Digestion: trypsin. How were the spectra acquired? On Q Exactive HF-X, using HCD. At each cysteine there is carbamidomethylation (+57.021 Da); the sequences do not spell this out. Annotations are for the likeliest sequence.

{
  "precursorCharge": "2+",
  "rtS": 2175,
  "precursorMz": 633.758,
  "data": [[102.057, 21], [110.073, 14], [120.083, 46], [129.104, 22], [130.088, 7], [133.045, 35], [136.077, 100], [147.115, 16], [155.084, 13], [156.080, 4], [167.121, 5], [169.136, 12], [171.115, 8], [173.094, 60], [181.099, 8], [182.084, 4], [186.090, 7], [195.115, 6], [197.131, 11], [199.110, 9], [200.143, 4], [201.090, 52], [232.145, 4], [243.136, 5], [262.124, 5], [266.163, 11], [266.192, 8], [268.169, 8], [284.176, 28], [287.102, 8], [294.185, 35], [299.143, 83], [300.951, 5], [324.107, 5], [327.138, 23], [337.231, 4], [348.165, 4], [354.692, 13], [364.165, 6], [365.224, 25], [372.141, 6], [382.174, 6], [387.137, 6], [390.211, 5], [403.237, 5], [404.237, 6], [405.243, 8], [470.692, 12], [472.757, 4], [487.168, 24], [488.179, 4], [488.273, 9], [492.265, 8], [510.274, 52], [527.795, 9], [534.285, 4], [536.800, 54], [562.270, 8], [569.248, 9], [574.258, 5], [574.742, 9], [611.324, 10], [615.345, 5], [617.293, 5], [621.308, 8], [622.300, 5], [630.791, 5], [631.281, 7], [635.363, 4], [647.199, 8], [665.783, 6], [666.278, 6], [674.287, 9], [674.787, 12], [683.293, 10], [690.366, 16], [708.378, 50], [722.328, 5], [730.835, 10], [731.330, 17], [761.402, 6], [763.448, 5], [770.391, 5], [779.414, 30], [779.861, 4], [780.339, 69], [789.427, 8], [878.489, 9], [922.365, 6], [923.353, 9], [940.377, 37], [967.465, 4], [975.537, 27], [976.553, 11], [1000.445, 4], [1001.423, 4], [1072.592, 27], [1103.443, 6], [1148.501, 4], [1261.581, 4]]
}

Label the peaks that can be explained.
120.08 immonium F, 129.10 y1-H2O, 130.09 y1-NH3, 133.05 immonium C(cam), 136.08 immonium Y, 147.12 y1, 294.19 y2, 299.14 a2, 327.14 b2, 372.14 internal CPN, 470.69 y7++, 487.17 b3, 569.25 y4, 683.29 y5, 780.34 y6, 922.37 y7-H2O, 923.35 y7-NH3, 940.38 y7, 1103.44 y8

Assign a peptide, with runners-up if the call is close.
1. YYCPNCDFK (confident, 99%)

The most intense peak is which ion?
The peak at m/z 136.077 is immonium Y: the immonium ion of tyrosine.